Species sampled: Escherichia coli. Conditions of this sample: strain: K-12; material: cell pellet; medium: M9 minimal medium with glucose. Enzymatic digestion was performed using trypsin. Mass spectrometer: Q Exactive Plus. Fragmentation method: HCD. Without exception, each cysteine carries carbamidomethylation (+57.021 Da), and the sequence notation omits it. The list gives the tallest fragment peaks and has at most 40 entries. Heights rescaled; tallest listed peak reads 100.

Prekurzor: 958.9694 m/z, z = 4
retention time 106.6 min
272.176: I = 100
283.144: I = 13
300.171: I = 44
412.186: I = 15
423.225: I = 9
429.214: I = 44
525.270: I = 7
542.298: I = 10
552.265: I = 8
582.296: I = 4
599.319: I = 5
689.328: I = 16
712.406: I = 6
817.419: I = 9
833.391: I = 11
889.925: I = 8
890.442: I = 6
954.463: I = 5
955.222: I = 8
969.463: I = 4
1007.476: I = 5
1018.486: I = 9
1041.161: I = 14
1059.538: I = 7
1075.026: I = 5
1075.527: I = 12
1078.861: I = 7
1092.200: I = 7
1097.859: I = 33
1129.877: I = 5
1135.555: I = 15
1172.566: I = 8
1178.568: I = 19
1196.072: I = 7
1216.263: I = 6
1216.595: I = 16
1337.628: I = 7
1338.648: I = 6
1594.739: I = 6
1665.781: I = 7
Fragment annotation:
y3 +FEK 423.23
y4 +E 552.27
y5 +H 689.33
y6 +K 817.42
y8 +EL 1059.54
y10 +YD 1337.63
y12 +EQ 1594.74
y13 +A 1665.78
y13^2 833.39
y14^2 +L 889.93
y16^2 +EQ 1018.49
y17^2 +L 1075.03
y19^2 +NQ 1196.07
y24^3 1007.48
y25^3 +T 1041.16
y26^3 +L 1078.86
y27^3 +G 1097.86
y28^3 +L 1135.56
y29^3 +E 1178.57
y30^3 +L 1216.26
b2 +WL 300.17
b3 +E 429.21
b4 +L 542.30
b5 +G 599.32
b6 +L 712.41
b15-H2O^2 890.44
a2 272.18
precursor-H2O^4 954.46
y17^2 M+1 1075.53
y30^3 M+1 1216.60
Suggested sequence: WLELGLTDEEKQNQLEQLAEQYDELKHEFEK
Assignment confidence: 0.99
Could also be: none in contention
Modified residues: none; Elemental formula: C170H258N42O59; Calculated mass: 3831.8479 Da; Mass error: +0.1 ppm; Explained intensity: 85%; Source protein: DNA-directed RNA polymerase subunit beta (rpoB, P0A8V4); Protein positions: 997-1027; Species: Escherichia coli